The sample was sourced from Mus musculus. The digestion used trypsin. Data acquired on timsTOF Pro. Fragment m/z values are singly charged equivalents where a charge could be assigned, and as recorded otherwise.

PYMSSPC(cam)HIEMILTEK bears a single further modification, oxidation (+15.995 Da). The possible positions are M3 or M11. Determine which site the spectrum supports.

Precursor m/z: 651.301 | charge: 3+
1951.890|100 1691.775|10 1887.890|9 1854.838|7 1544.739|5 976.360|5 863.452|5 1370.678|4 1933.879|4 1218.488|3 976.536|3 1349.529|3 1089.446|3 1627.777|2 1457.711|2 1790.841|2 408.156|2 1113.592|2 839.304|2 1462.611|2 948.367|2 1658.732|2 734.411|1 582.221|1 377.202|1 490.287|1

The modification is on M3: PYM(ox)SSPC(cam)HIEMILTEK. The observation of y7+ at 863.452, b8+ at 976.360 and y13+ at 1544.739 is consistent with M3 and inconsistent with M11.

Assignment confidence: 0.98
Ions assigned: 377.20 [y3+]; 408.16 [b3+]; 490.29 [y4+]; 582.22 [b5+]; 734.41 [y6+]; 839.30 [b7+]; 863.45 [y7+]; 948.37 [a8+]; 976.36 [b8+]; 976.54 [y8+]; 1089.45 [b9+]; 1113.59 [y9+]; 1218.49 [b10+]; 1349.53 [b11+]; 1370.68 [y11+]; 1457.71 [y12+]; 1462.61 [b12+]; 1544.74 [y13+]; 1627.78 [y14-CH4SO+]; 1658.73 [b14-H2O+]; 1691.78 [y14+]; 1790.84 [y15-CH4SO+]; 1854.84 [y15+]; 1951.89 [precursor+]